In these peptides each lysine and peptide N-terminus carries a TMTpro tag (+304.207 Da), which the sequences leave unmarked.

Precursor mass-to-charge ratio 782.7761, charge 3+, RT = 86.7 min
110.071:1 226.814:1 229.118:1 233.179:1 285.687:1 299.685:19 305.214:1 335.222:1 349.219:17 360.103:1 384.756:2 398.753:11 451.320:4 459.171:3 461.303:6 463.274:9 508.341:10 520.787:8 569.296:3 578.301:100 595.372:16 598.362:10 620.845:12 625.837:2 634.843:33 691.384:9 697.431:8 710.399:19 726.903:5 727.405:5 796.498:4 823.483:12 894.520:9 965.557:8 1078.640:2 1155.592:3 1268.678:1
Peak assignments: 451.32 = y1+ +K, 508.34 = y2+ +G, 595.37 = y3+ +S, 710.40 = y4+ +D, 823.48 = y5+ +L, 894.52 = y6+ +A, 965.56 = y7+ +A, 1078.64 = y8+ +L, 461.30 = b2+ +GV, 598.36 = b3+ +H, 299.69 = b3++, 697.43 = b4+ +V, 349.22 = b4++, 796.50 = b5+ +V, 398.75 = b5++, 463.27 = b6++ +E, 520.79 = b7++ +D, 1155.59 = b8+ +D, 578.30 = b8++, 1268.68 = b9+ +L, 634.84 = b9++, 691.38 = b10++ +L, 726.90 = b11++ +A, 569.30 = b8-H2O++, 625.84 = b9-H2O++, 229.12 = VE internal, 360.10 = EDD internal, 459.17 = VEDD internal, 110.07 = Imm-H, 305.21 = cleaved tag, 727.41 = b11++ 13C
Sequence: GVHVVEDDLLAALDSGK
Probability: 99%
Chemical formula: C91[13C]14H174N22[15N]4O33
Calculated mass: 2345.3088 Da
Mass error: -1.0 ppm
Cleavages seen: 15 of 16

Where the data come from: Proteolysis: trypsin. Measured on Orbitrap Fusion Lumos.